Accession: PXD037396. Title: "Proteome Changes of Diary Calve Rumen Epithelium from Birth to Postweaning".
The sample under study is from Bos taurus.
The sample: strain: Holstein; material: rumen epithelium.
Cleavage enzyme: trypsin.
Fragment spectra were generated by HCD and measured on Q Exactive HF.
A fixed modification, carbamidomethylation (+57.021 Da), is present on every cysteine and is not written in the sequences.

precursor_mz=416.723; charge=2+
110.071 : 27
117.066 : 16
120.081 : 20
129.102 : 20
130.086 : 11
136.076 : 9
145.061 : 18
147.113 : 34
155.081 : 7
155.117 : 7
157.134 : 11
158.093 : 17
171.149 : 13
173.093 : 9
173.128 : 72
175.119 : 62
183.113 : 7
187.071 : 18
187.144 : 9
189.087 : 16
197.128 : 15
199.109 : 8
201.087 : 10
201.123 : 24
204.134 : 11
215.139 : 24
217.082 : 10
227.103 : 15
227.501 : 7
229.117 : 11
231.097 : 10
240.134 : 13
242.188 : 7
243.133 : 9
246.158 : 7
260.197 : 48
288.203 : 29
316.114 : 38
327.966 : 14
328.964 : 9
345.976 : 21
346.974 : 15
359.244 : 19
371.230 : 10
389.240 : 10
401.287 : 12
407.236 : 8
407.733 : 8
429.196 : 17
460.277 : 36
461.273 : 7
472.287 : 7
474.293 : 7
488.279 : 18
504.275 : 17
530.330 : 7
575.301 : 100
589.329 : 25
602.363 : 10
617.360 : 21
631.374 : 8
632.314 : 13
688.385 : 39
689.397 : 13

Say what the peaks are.
147.113 (y1) | 260.197 (y2) | 389.240 (y3) | 460.277 (y4) | 575.301 (y5) | 688.385 (y6) | 145.061 (b2) | 129.102 (y1-H2O) | 130.086 (y1-NH3) | 242.188 (y2-H2O) | 371.230 (y3-H2O) | 240.134 (b3-H2O) | 117.066 (a2) | 316.114 (int. DAE) | 429.196 (int. LDAE)

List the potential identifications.
GSLDAELK, very high, 99%

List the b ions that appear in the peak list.
b2.

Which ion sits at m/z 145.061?
The annotation at m/z 145.061 is b2, which stands for the first 2 residues (GS), charge 1+.

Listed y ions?
y1, y2, y3, y4, y5 and y6.

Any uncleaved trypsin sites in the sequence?
Count: 0.